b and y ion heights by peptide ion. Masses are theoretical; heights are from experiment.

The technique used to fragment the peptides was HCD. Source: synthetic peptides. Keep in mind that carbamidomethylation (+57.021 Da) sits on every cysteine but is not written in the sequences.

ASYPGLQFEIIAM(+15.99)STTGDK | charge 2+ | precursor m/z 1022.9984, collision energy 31
147.113 90 y1
159.076 30 b2
262.140 30 y2
319.161 100 y3
420.209 180 y4
476.214 30 b5
521.257 90 y5
589.298 60 b6
608.289 330 y6
717.357 50 b7
755.324 190 y7
826.361 500 y8
862.432 999 y16²⁺
864.425 30 b8
939.445 470 y9
943.964 250 y17²⁺
1052.529 310 y10
1181.572 340 y11
1328.640 549 y12
1456.699 220 y13
1569.783 50 y14
1626.804 110 y15
1723.857 130 y16

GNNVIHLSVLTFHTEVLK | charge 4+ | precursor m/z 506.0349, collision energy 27
147.113 130 y1
172.072 410 b2
260.197 50 y2
286.115 110 b3
359.265 30 y3
363.210 50 y9³⁺
363.711 120 y6²⁺
385.183 50 b4
396.233 20 y10³⁺
437.245 140 y7²⁺
487.769 350 y8²⁺
498.267 70 b5
508.624 599 y13³⁺
544.311 430 y9²⁺
546.319 999 y14³⁺
579.342 350 y15³⁺
589.356 130 y5
593.845 180 y10²⁺
617.356 849 y16³⁺
635.326 10 b6
637.361 280 y11²⁺
655.370 20 y17³⁺
693.903 320 y12²⁺
726.414 140 y6
762.433 280 y13²⁺
818.975 140 y14²⁺
831.934 10 b15²⁺
873.483 100 y7
881.468 10 b16²⁺
974.531 90 y8
1087.615 20 y9
1273.715 20 y11

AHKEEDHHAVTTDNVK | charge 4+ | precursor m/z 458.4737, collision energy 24
147.113 110 y1
209.103 260 b2
246.181 40 y2
288.653 90 y5²⁺
298.145 10 b5²⁺
328.814 240 b8³⁺
337.198 20 b3
339.177 130 y6²⁺
352.493 699 b9³⁺
355.659 130 b6²⁺
360.224 130 y3
385.516 460 b10³⁺
388.711 40 y7²⁺
412.870 20 y11³⁺
419.199 180 b11³⁺
424.188 150 b7²⁺
452.881 10 b12³⁺
466.241 20 b4
475.251 360 y4
491.224 80 b13³⁺
492.718 529 b8²⁺
492.759 90 y9²⁺
528.236 969 b9²⁺
529.238 160 b14³⁺
541.597 180 y14³⁺
561.289 170 y10²⁺
576.299 579 y5
577.771 450 b10²⁺
587.283 200 y15³⁺
595.283 20 b5
618.802 20 y11²⁺
628.294 100 b11²⁺
677.346 999 y6
678.818 10 b12²⁺
710.310 60 b6
736.332 80 b13²⁺
776.415 190 y7
793.353 130 b14²⁺
847.369 60 b7
847.452 50 y8

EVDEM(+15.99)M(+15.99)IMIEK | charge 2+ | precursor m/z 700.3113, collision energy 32
147.113 569 y1
229.118 210 b2
276.155 799 y2
389.239 749 y3
464.221 130 y7²⁺
473.188 50 b4
520.280 999 y4
528.742 40 y8²⁺
586.256 50 y9²⁺
620.223 20 b5
633.364 370 y5
635.790 20 y10²⁺
767.259 20 b6
780.399 400 y6
880.343 20 b7
927.435 280 y7
1056.477 100 y8
1171.504 340 y9

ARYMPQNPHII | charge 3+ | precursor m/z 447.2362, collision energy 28
132.102 110 y1
228.146 50 b2
240.152 30 y4²⁺
245.186 30 y2
261.628 20 b4²⁺
310.155 40 b5²⁺
374.184 40 b6²⁺
382.245 240 y3
391.209 280 b3
409.730 40 y7²⁺
431.205 20 b7²⁺
479.298 270 y4
522.249 999 b4
548.261 10 b9²⁺
593.341 80 y5
619.302 30 b5
721.399 30 y6
747.361 140 b6
818.452 60 y7
861.404 30 b7

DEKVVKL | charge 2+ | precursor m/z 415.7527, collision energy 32
132.102 549 y1
245.077 200 b2
260.197 669 y2
293.718 170 y5²⁺
350.205 20 b6²⁺
358.239 150 y6²⁺
359.265 260 y3
373.172 290 b3
458.334 280 y4
472.240 999 b4
571.309 430 b5
586.429 320 y5
699.404 40 b6
715.471 20 y6

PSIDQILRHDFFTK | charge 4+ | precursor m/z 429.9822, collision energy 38
147.113 779 y1
185.092 669 b2
248.160 999 y2
298.176 150 b3
355.194 20 y8³⁺
392.544 50 b10³⁺
395.229 440 y3
397.695 30 y6²⁺
413.203 639 b4
462.269 50 b8²⁺
475.746 50 y7²⁺
530.799 30 b9²⁺
532.288 220 y8²⁺
541.262 180 b5
542.297 250 y4
588.312 180 b10²⁺
588.830 200 y9²⁺
652.859 50 y10²⁺
654.346 30 b6
657.324 70 y5
661.846 10 b11²⁺
710.373 140 y11²⁺
767.430 20 b7
794.383 70 y6
923.531 30 b8
950.484 40 y7
1063.568 50 y8
1176.652 40 y9

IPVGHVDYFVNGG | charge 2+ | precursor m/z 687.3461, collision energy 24
133.061 90 y2
211.144 70 b2
247.104 839 y3
310.213 50 b3
346.172 130 y4
441.229 90 b8²⁺
493.241 80 y5
504.293 60 b5
514.764 320 b9²⁺
564.298 240 b10²⁺
603.361 90 b6
621.319 380 b11²⁺
630.804 50 y12²⁺
649.830 220 b12²⁺
718.388 140 b7
881.452 460 b8
1028.520 959 b9
1127.588 999 b10
1241.631 80 b11

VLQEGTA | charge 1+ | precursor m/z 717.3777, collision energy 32
191.103 160 y2
213.160 739 b2
248.124 80 y3
341.218 999 b3
377.167 170 y4
470.261 290 b4
505.225 330 y5
527.282 100 b5
618.309 60 y6
628.330 80 b6

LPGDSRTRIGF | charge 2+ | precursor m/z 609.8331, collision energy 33
166.086 40 y1
211.144 30 b2
223.108 30 y2
336.192 10 y3
383.193 30 b4
418.741 999 y7²⁺
442.241 80 b8²⁺
476.254 40 y8²⁺
492.293 20 y4
498.783 10 b9²⁺
504.765 40 y9²⁺
527.294 70 b10²⁺
553.291 310 y10²⁺
593.341 50 y5
626.326 20 b6
836.474 20 y7
1008.522 10 y9

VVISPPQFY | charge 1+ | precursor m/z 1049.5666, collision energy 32
182.081 40 y1
199.144 50 b2
312.228 20 b3
329.150 20 y2
399.260 20 b4
457.208 10 y3
554.261 170 y4
651.314 999 y5
738.346 40 y6

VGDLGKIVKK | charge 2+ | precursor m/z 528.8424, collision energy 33
147.113 849 y1
157.097 230 b2
272.124 999 b3
275.208 320 y2
374.276 200 y3
385.208 110 b4
393.284 390 y7²⁺
442.230 110 b5
450.797 250 y8²⁺
479.308 959 y9²⁺
487.360 170 y4
570.325 240 b6
615.455 100 y5
672.477 819 y6
683.409 649 b7
782.477 370 b8
785.561 300 y7
900.588 270 y8
910.572 90 b9
957.609 559 y9